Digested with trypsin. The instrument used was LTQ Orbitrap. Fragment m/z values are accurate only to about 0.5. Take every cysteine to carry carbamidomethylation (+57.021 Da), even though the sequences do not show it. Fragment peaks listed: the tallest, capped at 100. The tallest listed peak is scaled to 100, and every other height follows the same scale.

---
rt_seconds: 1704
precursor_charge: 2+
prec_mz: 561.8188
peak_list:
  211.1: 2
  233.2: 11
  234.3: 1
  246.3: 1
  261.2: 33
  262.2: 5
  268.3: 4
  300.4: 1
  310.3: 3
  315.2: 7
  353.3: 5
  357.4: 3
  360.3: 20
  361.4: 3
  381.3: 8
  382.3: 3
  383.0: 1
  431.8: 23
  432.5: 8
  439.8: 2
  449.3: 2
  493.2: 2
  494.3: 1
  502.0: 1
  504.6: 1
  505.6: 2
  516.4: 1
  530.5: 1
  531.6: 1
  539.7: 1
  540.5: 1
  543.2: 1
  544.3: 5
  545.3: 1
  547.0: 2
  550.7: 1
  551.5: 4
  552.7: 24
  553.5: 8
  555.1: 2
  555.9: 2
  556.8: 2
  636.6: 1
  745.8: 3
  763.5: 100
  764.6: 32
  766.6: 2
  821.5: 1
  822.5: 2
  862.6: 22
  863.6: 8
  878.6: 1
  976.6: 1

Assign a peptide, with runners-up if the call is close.
1) IFVPDGHPLK (near certain)

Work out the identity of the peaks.
357.4 y3+, 551.5 y5+, 763.5 y7+, 862.6 y8+, 431.8 y8++, 505.6 y9++, 261.2 b2+, 360.3 b3+, 766.6 b7+, 233.2 a2+, 552.7 p-H2O++, 361.4 b3+ isotope, 764.6 y7+ isotope

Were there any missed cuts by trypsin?
No missed cleavages.

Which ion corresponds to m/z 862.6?
Peak m/z 862.6 -> y8+: the last 8 residues (VPDGHPLK), charge 1+.

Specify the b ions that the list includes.
b2, b3 and b7.

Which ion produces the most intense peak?
It is y7+ at m/z 763.5: the last 7 residues (PDGHPLK), charge 1+.